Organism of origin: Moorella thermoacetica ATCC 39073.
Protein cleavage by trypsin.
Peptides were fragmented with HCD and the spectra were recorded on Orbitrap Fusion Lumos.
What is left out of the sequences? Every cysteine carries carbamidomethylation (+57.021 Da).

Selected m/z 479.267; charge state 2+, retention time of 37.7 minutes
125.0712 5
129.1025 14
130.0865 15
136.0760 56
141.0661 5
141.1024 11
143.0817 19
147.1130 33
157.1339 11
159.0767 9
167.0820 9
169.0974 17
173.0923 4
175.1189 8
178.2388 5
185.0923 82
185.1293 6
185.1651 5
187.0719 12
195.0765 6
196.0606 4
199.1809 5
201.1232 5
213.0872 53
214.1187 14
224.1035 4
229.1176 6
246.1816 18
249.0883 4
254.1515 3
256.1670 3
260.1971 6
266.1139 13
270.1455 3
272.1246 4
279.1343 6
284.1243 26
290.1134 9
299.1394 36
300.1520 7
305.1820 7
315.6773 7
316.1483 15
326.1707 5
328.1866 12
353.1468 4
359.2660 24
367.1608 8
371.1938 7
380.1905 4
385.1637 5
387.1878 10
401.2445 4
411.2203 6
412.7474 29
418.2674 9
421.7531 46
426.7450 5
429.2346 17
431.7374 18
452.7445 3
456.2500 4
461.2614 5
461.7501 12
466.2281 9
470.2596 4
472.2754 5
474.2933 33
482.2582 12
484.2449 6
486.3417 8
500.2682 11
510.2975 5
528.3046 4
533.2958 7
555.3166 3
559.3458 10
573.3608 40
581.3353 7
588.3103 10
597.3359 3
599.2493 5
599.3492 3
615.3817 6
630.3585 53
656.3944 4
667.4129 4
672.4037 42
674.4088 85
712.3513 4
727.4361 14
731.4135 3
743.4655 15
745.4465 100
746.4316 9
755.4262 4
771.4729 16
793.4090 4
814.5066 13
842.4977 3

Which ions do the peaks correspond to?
[(129.1025, "y1-H2O"), (130.0865, "y1-NH3"), (141.1024, "int. PA-CO"), (147.1130, "y1"), (169.0974, "int. PA"), (173.0923, "int. AT"), (185.0923, "a2"), (195.0765, "b2-H2O"), (201.1232, "int. TV"), (213.0872, "b2"), (229.1176, "int. DL"), (246.1816, "y2"), (266.1139, "b3-H2O"), (270.1455, "int. PAT"), (284.1243, "b3"), (316.1483, "int. TVD"), (328.1866, "int. VDL"), (359.2660, "y3"), (367.1608, "b4-H2O"), (387.1878, "int. ATVD"), (412.7474, "y8-H2O++"), (421.7531, "y8++"), (429.2346, "int. TVDL"), (466.2281, "b5-H2O"), (470.2596, "precursor-H2O++"), (474.2933, "y4"), (484.2449, "b5"), (573.3608, "y5"), (656.3944, "y6-H2O"), (674.4088, "y6"), (712.3513, "b7"), (727.4361, "y7-H2O"), (745.4465, "y7"), (793.4090, "b8-H2O"), (842.4977, "y8")]

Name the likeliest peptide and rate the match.
DPATVDLVK, firm, 99%
Further peaks fit a co-eluting peptide: AAALAAEVIK, 2+, precursor 478.79. Ions: b2 143.0817, b3 214.1187, y2 260.1971, y5 559.3458, y7 743.4655, y8 814.5066